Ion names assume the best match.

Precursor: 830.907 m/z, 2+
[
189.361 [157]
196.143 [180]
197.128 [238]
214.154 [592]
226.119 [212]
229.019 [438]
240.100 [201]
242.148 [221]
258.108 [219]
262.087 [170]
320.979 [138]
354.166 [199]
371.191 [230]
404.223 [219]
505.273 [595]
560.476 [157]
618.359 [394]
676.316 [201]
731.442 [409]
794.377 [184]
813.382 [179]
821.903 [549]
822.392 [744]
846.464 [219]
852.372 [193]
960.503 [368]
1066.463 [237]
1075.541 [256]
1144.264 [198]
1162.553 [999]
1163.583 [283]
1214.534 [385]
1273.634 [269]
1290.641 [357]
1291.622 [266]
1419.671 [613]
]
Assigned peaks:
y3	404.223
y4	505.273
y5	618.359
y6	731.442
y7	846.464
y8	960.503
y9	1075.541
y10	1162.553
y11	1290.641
y12	1419.671
b2	242.148
b3	371.191
b3-NH3	354.166
a2	214.154
parent-H2O 2+	821.903
parent-NH3 2+	822.392
internal EQ-H2O	240.100
internal EQ	258.108
Candidates, best first:
1. QLEQSDNDLLTQTR [0.99]
Modifications: none | Elemental formula: C67H113N21O28 | Explained intensity: 64% | Cleavages seen: 10 of 13 | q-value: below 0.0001 | Source protein: Isoform 3 of RUN and FYVE domain-containing protein 2 (RUFY2, Q8WXA3-4)

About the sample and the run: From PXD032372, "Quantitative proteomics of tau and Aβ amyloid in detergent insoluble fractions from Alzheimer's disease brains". Sample organism: Homo sapiens. The sample: material: frontal cortex; clinical group: Alzheimer's disease. The proteins had been digested by trypsin. Acquisition details: instrument Orbitrap Eclipse, fragmentation HCD.